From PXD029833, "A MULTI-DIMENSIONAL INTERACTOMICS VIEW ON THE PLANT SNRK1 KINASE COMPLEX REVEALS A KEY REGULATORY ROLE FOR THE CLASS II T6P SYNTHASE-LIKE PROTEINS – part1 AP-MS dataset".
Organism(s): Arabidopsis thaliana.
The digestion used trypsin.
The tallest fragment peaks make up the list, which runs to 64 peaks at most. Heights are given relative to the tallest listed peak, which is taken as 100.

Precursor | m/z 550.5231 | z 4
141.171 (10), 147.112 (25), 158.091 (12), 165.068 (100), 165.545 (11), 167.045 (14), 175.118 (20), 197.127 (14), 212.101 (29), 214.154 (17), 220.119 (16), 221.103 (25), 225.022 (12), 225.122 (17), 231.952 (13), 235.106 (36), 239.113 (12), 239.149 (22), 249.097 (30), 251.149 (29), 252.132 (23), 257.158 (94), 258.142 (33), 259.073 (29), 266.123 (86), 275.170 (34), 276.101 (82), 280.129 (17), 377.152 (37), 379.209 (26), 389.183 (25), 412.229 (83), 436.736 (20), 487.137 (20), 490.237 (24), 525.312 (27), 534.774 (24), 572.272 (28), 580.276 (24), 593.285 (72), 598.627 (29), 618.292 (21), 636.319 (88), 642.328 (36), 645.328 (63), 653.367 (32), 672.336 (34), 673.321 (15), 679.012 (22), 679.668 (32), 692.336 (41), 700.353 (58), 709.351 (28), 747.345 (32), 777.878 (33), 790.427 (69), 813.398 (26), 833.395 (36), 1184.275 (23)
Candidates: {"M[Oxidation]QLQQHQLEQEHQLHQK": "confident"}
Precursor error: -0.8 ppm
Share of listed intensity explained: 46%
Peak annotations:
- 147.11: y1
- 212.10: b2-CH4SO
- 257.16: y2-H2O
- 258.14: y2-NH3
- 259.07: b2-NH3
- 275.17: y2
- 276.10: b2
- 379.21: int(HQL)
- 389.18: b3
- 412.23: y3
- 525.31: y4
- 580.28: y9-NH3++
- 636.32: y10-H2O++
- 645.33: y10++
- 653.37: y5
- 700.35: y11-H2O++
- 709.35: y11++
- 777.88: y12++
- 790.43: y6
- 833.40: y13-NH3++